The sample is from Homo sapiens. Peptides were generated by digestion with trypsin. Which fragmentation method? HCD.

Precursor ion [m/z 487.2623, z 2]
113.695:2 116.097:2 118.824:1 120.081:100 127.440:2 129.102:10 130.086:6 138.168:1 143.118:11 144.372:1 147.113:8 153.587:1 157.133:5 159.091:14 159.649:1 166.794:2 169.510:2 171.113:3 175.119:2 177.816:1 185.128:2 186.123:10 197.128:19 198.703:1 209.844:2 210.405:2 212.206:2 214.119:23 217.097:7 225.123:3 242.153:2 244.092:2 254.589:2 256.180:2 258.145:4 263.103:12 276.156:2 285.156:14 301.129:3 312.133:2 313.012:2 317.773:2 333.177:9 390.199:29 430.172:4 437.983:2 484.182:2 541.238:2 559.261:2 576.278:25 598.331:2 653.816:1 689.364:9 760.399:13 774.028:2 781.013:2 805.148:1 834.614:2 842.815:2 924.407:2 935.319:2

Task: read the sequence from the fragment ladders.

The neutral mass of the precursor (m/z 487.2623, 2+) is 972.510 Da.

Reading the y ions from the C-terminus, with water plus a proton (19.018) as the start:
y1 147.113: +128.095 = K
y2 276.156: +129.043 = E
y3 333.177: +57.021 = G
y4 390.199: +57.022 = G
y5 576.278: +186.079 = W
y6 689.364: +113.086 = L/I
y7 760.399: +71.035 = A
What remains between the final y ion and the whole peptide (MH+)? 213.12 = maybe G + R, or N + V; order not shown

b series (read from the N-terminus; start 1.007, a proton):
b2 214.119: +213.112 = maybe G + R, or N + V; order not shown
b3 285.156: +71.037 = A

Putting the steps together: [213.112 Da]ALWGGEK. This is not a full sequence. L stands for leucine or isoleucine, which have the same mass.

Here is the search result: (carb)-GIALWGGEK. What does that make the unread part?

Gap 213.112 -> (carb)-GI (213.111)
Total: 972.503 Da calculated, 972.510 Da from the precursor.

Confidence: 99%
Peak identities:
| m/z | ion |
|---|---|
| 129.102 | y1-H2O |
| 130.086 | y1-NH3 |
| 147.113 | y1 |
| 157.133 | int. IA-CO |
| 159.091 | immonium W |
| 185.128 | int. IA |
| 186.123 | a2 |
| 214.119 | b2 |
| 244.092 | int. GGE |
| 258.145 | y2-H2O |
| 276.156 | y2 |
| 285.156 | b3 |
| 301.129 | int. WGG |
| 333.177 | y3 |
| 390.199 | y4 |
| 430.172 | int. WGGE |
| 576.278 | y5 |
| 689.364 | y6 |
| 760.399 | y7 |